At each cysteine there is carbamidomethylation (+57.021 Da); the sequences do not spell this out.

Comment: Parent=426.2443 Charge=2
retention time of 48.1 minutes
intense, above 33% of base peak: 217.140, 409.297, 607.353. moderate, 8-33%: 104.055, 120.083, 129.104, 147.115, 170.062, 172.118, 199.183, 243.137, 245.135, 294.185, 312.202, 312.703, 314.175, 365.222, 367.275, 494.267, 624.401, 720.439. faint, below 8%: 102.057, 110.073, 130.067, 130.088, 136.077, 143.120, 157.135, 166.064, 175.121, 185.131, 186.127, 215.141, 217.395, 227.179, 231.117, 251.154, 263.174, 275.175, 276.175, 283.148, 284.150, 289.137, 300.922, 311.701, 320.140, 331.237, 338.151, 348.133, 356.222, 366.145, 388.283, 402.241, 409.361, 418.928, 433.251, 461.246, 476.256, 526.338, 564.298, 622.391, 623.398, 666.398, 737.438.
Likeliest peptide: MIIEAFK
Conf.: very high, 99%
Could also be: none close
Modified residues: none
Calculated mass: 850.4623 Da
Precursor mass error: +13.8 ppm
Share of listed intensity explained: 58%
Measured neutral mass: 850.474 Da
Annotated peaks: imm(E) at 102.057; imm(M) at 104.055; imm(F) at 120.083; y1-18 at 129.104; y1-17 at 130.088; y1 at 147.115; II-28 internal at 199.183; IE-28 internal at 215.141; a2 at 217.140; II internal at 227.179; IE internal at 243.137; b2 at 245.135; y2-18 at 276.175; y2 at 294.185; IEA internal at 314.175; IIE internal at 356.222; y3 at 365.222; IEAF internal at 461.246; y4-18 at 476.256; y4 at 494.267; y5 at 607.353; y6 at 720.439

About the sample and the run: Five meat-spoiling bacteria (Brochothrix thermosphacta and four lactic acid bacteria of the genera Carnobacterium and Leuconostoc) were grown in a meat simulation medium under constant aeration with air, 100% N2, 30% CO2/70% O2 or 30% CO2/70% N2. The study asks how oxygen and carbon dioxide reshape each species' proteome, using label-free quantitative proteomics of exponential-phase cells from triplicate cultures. Sample details: material: bacterial cells; medium: meat simulation medium; time: exponential growth phase. The proteins underwent trypsin digestion. Acquisition details: instrument Q Exactive HF-X, fragmentation HCD.